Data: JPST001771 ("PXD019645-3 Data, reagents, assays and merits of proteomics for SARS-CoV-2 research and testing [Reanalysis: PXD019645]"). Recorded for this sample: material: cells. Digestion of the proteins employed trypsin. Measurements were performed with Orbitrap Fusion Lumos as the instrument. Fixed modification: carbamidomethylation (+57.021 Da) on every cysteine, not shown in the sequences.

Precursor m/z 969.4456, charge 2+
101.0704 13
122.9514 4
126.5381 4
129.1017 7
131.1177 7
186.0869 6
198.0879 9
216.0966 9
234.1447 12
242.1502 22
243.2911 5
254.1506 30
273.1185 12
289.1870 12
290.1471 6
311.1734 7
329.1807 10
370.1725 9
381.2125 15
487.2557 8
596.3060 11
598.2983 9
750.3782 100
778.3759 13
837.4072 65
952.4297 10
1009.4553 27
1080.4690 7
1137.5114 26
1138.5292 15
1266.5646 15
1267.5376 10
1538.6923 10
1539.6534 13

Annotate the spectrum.
y2 +SK 234.1447, y3 +F 381.2125, y5 +SQ 596.3060, y7 +PG 750.3782, y8 +S 837.4072, y9 +D 952.4297, y10 +G 1009.4553, y12 +GA 1137.5114, y13 +E 1266.5646, y16 +SGQ 1538.6923, b5 487.2557, y1-H2O 129.1017, b3-H2O 254.1506, b14-H2O 1267.5376, b17-H2O 1539.6534, internal GQ 186.0869, internal QS-H2O 198.0879, internal QS 216.0966, internal LQ 242.1502, internal QSG 273.1185, internal SLQ-H2O 311.1734, internal SLQ 329.1807, internal PGSQ 370.1725, Imm-Q 101.0704

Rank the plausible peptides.
ASLQSGQEGAGDSPGSQFSK - high, 99%

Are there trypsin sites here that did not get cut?
Missed cleavages: none.